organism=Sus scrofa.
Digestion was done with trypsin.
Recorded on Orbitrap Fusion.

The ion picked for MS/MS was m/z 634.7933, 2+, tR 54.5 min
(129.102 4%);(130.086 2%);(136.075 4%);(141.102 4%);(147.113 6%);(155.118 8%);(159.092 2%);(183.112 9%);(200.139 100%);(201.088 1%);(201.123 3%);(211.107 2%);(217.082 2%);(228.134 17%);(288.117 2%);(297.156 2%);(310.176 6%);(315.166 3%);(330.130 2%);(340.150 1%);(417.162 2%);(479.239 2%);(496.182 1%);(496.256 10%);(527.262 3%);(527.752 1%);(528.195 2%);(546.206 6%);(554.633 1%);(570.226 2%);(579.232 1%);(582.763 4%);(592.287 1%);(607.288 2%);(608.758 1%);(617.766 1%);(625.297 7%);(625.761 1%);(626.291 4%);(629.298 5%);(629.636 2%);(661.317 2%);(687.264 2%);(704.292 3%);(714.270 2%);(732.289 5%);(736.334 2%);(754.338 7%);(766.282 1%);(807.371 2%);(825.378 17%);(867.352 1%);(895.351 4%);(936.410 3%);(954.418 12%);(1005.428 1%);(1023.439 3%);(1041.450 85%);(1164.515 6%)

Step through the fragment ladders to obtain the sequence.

From precursor m/z 634.7933 and charge 2+, the neutral mass comes to 1267.572 Da.

y ions: C-terminus first, starting mass water plus a proton (19.018):
y1 147.113: +128.095 = K
y2 310.176: +163.063 = Y
y3 496.256: +186.080 = W
y4 625.297: +129.041 = E
y5 754.338: +129.041 = E
y6 825.378: +71.040 = A
y7 954.418: +129.040 = E
y8 1041.450: +87.032 = S
Spacing between the final y ion and MH+: 227.13 = maybe A + R, or L/I + N, or Q + V; order not shown

b series read N-terminus first; origin at a proton (1.007):
b2 228.134: +227.127 = maybe A + R, or L/I + N, or Q + V; order not shown
b3 315.166: +87.032 = S

Sequence with mass gaps: {227.127}SEAEEWYK.

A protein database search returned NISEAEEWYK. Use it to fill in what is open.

NI weighs 227.127, for the gap of 227.127.
Calculated mass 1267.572 Da; observed 1267.572 Da.

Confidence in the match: firm, 99%
Fragment ions: 147.113 y1 | 310.176 y2 | 496.256 y3 | 625.297 y4 | 754.338 y5 | 825.378 y6 | 954.418 y7 | 1041.450 y8 | 228.134 b2 | 315.166 b3 | 129.102 y1-H2O | 130.086 y1-NH3 | 607.288 y4-H2O | 736.334 y5-H2O | 807.371 y6-H2O | 936.410 y7-H2O | 1023.439 y8-H2O | 211.107 b2-NH3 | 297.156 b3-H2O | 200.139 a2 | 183.112 internal-IS-H2O | 201.088 internal-EA | 201.123 internal-IS | 217.082 internal-SE | 288.117 internal-SEA | 330.130 internal-EAE | 417.162 internal-SEAE | 136.075 Y immonium | 159.092 W immonium